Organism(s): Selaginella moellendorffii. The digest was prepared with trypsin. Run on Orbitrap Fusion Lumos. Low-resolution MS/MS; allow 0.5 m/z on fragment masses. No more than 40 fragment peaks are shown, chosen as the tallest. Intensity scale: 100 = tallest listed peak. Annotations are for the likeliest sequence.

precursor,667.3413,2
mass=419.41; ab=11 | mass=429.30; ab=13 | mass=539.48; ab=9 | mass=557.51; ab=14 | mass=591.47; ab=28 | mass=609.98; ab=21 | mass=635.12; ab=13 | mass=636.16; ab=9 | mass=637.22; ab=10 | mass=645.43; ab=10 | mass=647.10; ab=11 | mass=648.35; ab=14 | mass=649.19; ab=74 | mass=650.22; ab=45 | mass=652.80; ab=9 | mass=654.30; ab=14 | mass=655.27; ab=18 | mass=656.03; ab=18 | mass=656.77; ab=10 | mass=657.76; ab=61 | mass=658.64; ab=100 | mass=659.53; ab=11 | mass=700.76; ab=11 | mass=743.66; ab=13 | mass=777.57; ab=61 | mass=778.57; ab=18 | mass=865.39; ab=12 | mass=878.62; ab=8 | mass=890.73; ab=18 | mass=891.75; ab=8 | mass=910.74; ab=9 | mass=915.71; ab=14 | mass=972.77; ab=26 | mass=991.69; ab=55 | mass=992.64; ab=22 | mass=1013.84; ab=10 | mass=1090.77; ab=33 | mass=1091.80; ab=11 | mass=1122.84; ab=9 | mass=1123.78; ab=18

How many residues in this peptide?
Number of residues: 12.

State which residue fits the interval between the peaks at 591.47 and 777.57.
The gap is 186.10, which matches tryptophan (W), residue mass 186.08.

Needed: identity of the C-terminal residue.
K, lysine.

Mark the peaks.
m/z 419.41: y4
m/z 591.47: y6
m/z 777.57: y7
m/z 890.73: y8
m/z 991.69: y9
m/z 1090.77: y10
m/z 609.98: y11(2+)
m/z 557.51: b5
m/z 743.66: b6
m/z 915.71: b8
m/z 972.77: b9
m/z 539.48: b5-H2O
m/z 658.64: prec-H2O(2+)
m/z 778.57: y7 M+1
m/z 891.75: y8 M+1
m/z 992.64: y9 M+1
m/z 1091.80: y10 M+1

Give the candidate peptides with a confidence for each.
DKVTIWGDGNTK
Estimated confidence: secure, 99%

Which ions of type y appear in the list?
y4, y6, y7, y8, y9, y10 and y11.

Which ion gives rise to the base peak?
The peak at m/z 658.64 belongs to prec-H2O(2+), i.e. the whole peptide after loss of water.

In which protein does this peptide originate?
NmrA-like domain-containing protein (SELMODRAFT_269122, D8SSR4), residues 173 to 184 (other genes whose proteins hold it: 1).